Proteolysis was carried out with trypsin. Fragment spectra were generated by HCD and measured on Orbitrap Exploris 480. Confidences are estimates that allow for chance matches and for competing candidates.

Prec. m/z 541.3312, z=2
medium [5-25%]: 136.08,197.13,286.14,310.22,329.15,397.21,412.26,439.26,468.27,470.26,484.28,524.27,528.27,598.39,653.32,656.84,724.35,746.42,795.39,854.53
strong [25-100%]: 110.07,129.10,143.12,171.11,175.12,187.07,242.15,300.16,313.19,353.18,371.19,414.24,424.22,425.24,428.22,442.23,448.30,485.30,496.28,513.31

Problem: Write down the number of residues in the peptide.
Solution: The peptide has 10 residues.

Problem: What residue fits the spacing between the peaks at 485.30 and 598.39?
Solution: The separation is 113.09, consistent with leucine or isoleucine (L/I) at residue mass 113.08.

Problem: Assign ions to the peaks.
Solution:
m/z 175.12: y1
m/z 485.30: y4
m/z 598.39: y5
m/z 448.30: y8++
m/z 187.07: b2
m/z 300.16: b3
m/z 371.19: b4
m/z 484.28: b5
m/z 468.27: y4-NH3
m/z 353.18: b4-H2O

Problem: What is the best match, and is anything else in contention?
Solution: GELAILPGRR (99%)

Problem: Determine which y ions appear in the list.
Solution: y1, y4, y5 and y8.

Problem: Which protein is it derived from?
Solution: Aldehyde ferredoxin oxidoreductase (C3Y92_10990, A0A4P6I1Q1, Solidesulfovibrio carbinolicus), residues 21 to 30.

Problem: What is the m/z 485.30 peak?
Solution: m/z: 485.30 | Ion: y4 | Description: the last 4 residues (PGRR), charge 1+

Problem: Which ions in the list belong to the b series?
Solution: b2, b3, b4 and b5.